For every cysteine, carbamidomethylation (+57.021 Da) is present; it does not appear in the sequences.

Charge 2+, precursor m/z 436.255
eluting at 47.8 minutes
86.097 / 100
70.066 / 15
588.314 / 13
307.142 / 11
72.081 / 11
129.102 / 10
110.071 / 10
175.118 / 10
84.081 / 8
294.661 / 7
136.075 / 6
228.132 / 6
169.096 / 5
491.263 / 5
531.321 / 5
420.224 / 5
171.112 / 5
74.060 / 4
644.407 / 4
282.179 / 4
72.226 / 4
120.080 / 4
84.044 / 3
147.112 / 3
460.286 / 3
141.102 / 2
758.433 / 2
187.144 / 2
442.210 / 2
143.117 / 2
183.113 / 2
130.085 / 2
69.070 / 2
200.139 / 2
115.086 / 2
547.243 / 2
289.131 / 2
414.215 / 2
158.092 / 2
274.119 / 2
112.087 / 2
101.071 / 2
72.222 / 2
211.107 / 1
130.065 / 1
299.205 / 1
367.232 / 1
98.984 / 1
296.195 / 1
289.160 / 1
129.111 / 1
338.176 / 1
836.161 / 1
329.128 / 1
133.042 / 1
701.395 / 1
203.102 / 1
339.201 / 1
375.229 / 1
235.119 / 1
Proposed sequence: LGLPALCK (secure)
Mods: only the fixed ones; Bonds covered: 6 of 7; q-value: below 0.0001; Protein match: N5-carboxyaminoimidazole ribonucleotide synthase (purK, A0A0K2GJ53); Position in protein: 131-138; Precursor neutral mass: 870.495 Da
Peak assignments: 70.066 Imm-P | 84.081 Imm-K-NH3 | 86.097 Imm-L/I | 129.102 y(1)-H2O | 130.085 y(1)-NH3 | 133.042 Imm-C(cam) | 141.102 int PA-CO | 143.117 a(2) | 147.112 y(1) | 169.096 int PA | 171.112 b(2) | 274.119 int LC | 282.179 int LPA | 289.131 y(2)-H2O | 294.661 y(5)²⁺ | 307.142 y(2) | 339.201 int GLPA | 420.224 y(3) | 442.210 int PALC | 491.263 y(4) | 588.314 y(5) | 701.395 y(6)

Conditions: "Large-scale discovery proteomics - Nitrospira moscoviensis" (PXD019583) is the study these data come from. This sample is of Nitrospira moscoviensis origin. Experimental condition: run type: fraction series; strain: M-1; genome: NZ_CP011801.1; material: cells; medium: NOB mineral salts medium with nitrite; setting: membrane bioreactor, steady state; extract: soluble protein fraction, high pH reversed-phase fractionated; fraction: high pH fraction 6. Digestion was done with trypsin. Data were collected on Q Exactive.